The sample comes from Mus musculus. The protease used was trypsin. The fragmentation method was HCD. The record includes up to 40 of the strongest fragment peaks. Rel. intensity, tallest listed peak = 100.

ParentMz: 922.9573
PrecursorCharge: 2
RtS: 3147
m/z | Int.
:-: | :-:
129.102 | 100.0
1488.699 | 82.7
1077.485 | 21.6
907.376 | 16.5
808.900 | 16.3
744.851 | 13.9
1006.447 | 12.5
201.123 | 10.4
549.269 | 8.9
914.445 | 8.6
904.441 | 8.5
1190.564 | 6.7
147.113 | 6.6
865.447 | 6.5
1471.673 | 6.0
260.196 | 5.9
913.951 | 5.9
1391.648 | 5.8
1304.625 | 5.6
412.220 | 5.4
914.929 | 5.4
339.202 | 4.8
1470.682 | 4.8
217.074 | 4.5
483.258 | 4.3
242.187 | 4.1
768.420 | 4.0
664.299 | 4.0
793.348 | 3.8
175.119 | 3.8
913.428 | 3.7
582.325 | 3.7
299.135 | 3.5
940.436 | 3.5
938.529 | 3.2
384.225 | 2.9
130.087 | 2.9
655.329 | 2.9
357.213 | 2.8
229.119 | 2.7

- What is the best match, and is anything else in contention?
  DLKPSNLAVNEDC[Carbamidomethyl]ELK (almost certain)

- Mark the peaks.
  y1-H2O (129.10), y13 (1488.70), y9 (1077.49), y7 (907.38), y14^2+ (808.90), y13^2+ (744.85), y8 (1006.45), a2 (201.12), y4 (549.27), precursor-NH3^2+ (914.45), y10 (1190.56), y1 (147.11), y15^2+ (865.45), y13-NH3 (1471.67), y2 (260.20), precursor-H2O^2+ (913.95), y12 (1391.65), y11 (1304.63), int. PSNL (412.22), b3-H2O (339.20), y13-H2O (1470.68), int. PSNLA (483.26), y2-H2O (242.19), b7 (768.42), y5 (664.30), y6 (793.35), int. PSNLAV (582.33), int. PSN (299.14), b9 (938.53), y1-NH3 (130.09), b3 (357.21), b2 (229.12)